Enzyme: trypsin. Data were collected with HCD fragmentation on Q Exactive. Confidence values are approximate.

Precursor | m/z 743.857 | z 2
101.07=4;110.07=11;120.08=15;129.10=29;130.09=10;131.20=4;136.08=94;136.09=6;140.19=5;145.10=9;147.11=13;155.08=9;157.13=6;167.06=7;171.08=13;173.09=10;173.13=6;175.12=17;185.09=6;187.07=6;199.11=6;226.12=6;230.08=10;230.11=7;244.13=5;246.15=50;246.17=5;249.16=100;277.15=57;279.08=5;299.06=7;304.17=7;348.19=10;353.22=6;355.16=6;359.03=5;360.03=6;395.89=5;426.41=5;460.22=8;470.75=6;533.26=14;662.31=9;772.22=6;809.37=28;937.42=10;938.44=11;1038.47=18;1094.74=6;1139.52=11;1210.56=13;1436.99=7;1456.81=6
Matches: {"YLATTQFEATDAR": "99%"}
Chemical formula: C65H99N17O23; Calculated monoisotopic mass: 1485.7100 Da; Protein: Aminopeptidase (DASC09_049120, A0AAV5QRS4); Measured neutral mass: 1485.699 Da; Residues the ladder does not order: Y1-L2, A9-D11
Assigned peaks:
mz,ion
101.07,imm Q
120.08,imm F
136.08,imm Y
145.10,int(AT-CO)
155.08,int(AT-H2O)
173.09,int(AT)
175.12,y1
187.07,int(DA)
230.11,int(TQ)
246.15,y2
249.16,a2
277.15,b2
348.19,b3
460.22,y8-H2O^2
533.26,y5
662.31,y6
809.37,y7
937.42,y8
1038.47,y9
1139.52,y10
1210.56,y11